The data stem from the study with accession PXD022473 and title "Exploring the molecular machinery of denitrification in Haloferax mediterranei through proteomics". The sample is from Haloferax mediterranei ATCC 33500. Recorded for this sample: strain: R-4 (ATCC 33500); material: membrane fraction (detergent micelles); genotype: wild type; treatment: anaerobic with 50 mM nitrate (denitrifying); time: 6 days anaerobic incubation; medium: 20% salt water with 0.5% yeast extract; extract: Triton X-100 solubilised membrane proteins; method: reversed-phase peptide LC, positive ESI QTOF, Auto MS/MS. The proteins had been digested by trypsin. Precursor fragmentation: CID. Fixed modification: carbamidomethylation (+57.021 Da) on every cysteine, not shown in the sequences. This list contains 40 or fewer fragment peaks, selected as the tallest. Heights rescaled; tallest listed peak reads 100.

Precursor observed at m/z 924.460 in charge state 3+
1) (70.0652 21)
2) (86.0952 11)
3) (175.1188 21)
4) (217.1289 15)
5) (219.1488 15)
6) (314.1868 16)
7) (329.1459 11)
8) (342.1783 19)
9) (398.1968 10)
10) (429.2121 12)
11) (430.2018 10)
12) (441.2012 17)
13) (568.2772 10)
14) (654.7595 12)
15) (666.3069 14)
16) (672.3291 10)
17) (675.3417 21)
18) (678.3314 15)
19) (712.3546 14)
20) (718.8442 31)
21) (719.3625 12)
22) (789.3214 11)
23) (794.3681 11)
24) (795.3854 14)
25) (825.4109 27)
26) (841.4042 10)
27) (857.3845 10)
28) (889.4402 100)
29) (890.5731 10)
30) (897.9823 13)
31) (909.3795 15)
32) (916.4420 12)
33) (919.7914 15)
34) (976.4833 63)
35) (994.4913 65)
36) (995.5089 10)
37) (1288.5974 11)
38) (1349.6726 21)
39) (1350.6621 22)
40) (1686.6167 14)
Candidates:
* TIHDAQQSLPPFSPNDVVFTSLSDR	highly likely, 90%
Bond coverage: 8 of 24
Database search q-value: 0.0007
Precursor neutral mass: 2770.358 Da
What each peak is: [(70.07, "imm(P)"), (86.10, "imm(L/I)"), (175.12, "y1+"), (329.15, "int. NDV"), (342.18, "int. PPF"), (429.21, "int. PPFS"), (441.20, "b8++"), (672.33, "int. PNDVVF"), (675.34, "y12++"), (678.33, "y6+"), (718.84, "y13++"), (794.37, "b7+"), (825.41, "y7+"), (889.44, "y16++"), (976.48, "b9-H2O+"), (994.49, "b9+"), (1349.67, "y12+")]